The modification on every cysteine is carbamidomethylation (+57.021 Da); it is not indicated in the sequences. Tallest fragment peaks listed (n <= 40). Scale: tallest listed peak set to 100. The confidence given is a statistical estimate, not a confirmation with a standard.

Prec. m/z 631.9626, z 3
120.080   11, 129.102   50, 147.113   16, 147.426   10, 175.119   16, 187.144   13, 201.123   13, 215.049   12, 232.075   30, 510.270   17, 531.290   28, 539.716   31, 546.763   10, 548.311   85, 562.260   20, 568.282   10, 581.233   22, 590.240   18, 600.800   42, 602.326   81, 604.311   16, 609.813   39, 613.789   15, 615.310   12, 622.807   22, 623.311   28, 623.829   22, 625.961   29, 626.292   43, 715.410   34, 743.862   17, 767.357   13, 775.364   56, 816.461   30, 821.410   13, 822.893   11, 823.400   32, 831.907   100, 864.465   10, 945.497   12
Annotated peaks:
mz,ion
175.12,y1
531.29,y4
602.33,y5
715.41,y6
816.46,y7
945.50,y8
775.36,y12++
831.91,y13++
232.08,b2
539.72,b8++
590.24,b9++
823.40,y13-NH3++
581.23,b9-H2O++
625.96,p-H2O+++
626.29,p-NH3+++
Putative peptide: ACLCRCQETIANLER
Confidence: 0.99
PTMs: only the fixed ones
Molecular formula: C74H128N26O26S3
Precursor mass error: +0.2 ppm
Matched intensity: 52%
Precursor neutral mass: 1892.866 Da
Order taken from the database: A1-C2, C4-Q7, N12-E14

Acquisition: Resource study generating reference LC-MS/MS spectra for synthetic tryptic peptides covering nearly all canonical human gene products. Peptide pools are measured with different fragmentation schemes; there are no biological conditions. Conditions of this sample: run type: standard. Fragmentation type: HCD. No biological sample was used; the peptides were synthesised.